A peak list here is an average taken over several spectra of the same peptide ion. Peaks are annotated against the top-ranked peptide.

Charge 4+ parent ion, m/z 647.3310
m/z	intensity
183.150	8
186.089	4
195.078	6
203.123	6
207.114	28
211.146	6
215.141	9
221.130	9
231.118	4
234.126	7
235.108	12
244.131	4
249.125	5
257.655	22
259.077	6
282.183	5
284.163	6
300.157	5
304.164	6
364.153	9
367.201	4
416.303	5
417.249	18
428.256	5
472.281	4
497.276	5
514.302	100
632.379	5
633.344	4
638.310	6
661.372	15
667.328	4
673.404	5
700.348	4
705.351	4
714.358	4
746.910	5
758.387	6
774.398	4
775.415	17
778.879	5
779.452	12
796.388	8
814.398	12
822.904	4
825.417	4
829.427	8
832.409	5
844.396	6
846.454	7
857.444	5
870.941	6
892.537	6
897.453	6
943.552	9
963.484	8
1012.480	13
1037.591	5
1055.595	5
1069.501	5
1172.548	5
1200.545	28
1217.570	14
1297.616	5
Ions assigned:
m/z 304.164: y2
m/z 417.249: y3
m/z 514.302: y4
m/z 257.655: y4(2+)
m/z 661.372: y5
m/z 775.415: y6
m/z 846.454: y7
m/z 249.125: b2
m/z 633.344: b5
m/z 897.453: b7
m/z 1012.480: b8
m/z 1069.501: b9
m/z 1200.545: b10
m/z 714.358: b12(2+)
m/z 778.879: b13(2+)
m/z 814.398: b14(2+)
m/z 870.941: b15(2+)
m/z 963.484: b17(2+)
m/z 497.276: y4-NH3
m/z 758.387: y6-NH3
m/z 829.427: y7-NH3
m/z 231.118: b2-H2O
m/z 705.351: b12-H2O(2+)
m/z 221.130: a2
m/z 1172.548: a10
m/z 183.150: internal PI-CO
m/z 186.089: internal AN
m/z 211.146: internal PI
m/z 300.157: internal VEA
m/z 428.256: internal KVEA
Proposed peptides:
- TFLRDYTDGMKVEALANFPIER [99%]
Modified residues: none; Elemental formula: C116H180N30O35S; Theoretical neutral mass: 2585.2948 Da; Bond coverage: 15 of 21

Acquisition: Origin (species): Escherichia coli. MS2 fragmentation method: HCD.